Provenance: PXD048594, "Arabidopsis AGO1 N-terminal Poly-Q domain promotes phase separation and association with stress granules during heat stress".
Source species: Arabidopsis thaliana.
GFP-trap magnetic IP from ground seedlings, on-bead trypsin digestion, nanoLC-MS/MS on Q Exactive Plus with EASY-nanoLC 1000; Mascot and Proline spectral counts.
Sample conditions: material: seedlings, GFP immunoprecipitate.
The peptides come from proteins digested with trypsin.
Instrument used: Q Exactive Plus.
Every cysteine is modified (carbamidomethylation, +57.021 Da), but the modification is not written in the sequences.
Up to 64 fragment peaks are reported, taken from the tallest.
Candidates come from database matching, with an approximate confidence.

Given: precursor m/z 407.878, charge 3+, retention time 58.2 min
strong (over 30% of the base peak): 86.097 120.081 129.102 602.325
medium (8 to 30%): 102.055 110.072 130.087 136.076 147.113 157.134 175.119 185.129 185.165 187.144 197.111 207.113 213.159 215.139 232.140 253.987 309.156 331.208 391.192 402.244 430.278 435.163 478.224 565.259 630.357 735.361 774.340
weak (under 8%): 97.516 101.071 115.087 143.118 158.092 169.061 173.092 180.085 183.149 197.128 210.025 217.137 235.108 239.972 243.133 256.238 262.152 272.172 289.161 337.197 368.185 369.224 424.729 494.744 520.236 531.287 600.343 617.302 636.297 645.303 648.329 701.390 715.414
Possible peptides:
1. IEMLSKEESR (firm, 99%)
Modifications: none
Formula: C50H88N14O19S
Share of listed intensity explained: 27%
Cleavages seen: 8 of 9
Order not shown by the fragments: I1-E2
Assignments: L/I immonium 86.10, E immonium 102.06, y1-NH3 158.09, y1 175.12, a2 215.14, b2 243.13, y2 262.15, y6 2+ 368.19, y3 391.19, y7 2+ 424.73, y4 520.24, y5 648.33, y6 735.36